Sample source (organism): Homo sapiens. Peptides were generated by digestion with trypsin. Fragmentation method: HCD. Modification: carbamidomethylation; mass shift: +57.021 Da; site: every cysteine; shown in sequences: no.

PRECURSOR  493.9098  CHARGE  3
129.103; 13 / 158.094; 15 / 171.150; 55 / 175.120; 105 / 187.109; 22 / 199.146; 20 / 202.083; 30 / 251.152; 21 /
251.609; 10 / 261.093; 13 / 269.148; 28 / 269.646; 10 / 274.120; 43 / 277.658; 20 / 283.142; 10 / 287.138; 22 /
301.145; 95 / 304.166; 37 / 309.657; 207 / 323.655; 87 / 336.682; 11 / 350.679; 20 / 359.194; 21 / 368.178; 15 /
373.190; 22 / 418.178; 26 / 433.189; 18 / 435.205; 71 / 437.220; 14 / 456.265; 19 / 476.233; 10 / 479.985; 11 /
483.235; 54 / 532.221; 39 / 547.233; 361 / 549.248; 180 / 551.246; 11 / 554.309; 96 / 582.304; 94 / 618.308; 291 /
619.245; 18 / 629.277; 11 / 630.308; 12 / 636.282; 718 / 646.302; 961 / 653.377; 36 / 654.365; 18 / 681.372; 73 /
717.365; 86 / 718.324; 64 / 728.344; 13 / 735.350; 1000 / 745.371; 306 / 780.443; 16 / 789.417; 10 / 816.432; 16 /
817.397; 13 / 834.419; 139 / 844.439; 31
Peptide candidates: {"M(ox)RENVVVSNMER": "confident"}
Modified residues: oxidation on M1
Calculated monoisotopic mass: 1478.6970 Da
Error: +7.1 ppm
Explained intensity: 86%
Protein: tRNA wybutosine-synthesizing protein 2 homolog (TRMT12, Q53H54)
Residues: 1-12
Organism: Homo sapiens
Neutral mass: 1478.708 Da
Order not shown by the fragments: M1-E3
Annotated peaks:
175.120,y1
304.166,y2
435.205,y3
549.248,y4
636.282,y5
735.350,y6
368.178,y6²⁺
834.419,y7
433.189,b3
547.233,b4
274.120,b4²⁺
646.302,b5
323.655,b5²⁺
745.371,b6
373.190,b6²⁺
844.439,b7
158.094,y1-NH3
287.138,y2-NH3
418.178,y3-NH3
532.221,y4-NH3
718.324,y6-NH3
817.397,y7-NH3
483.235,b4-CH4SO
582.304,b5-CH4SO
629.277,b5-NH3
681.372,b6-CH4SO
728.344,b6-NH3
780.443,b7-CH4SO
618.308,a5
171.150,internal-VV-CO
187.109,internal-VS
199.146,internal-VV
202.083,internal-SN
261.093,internal-ME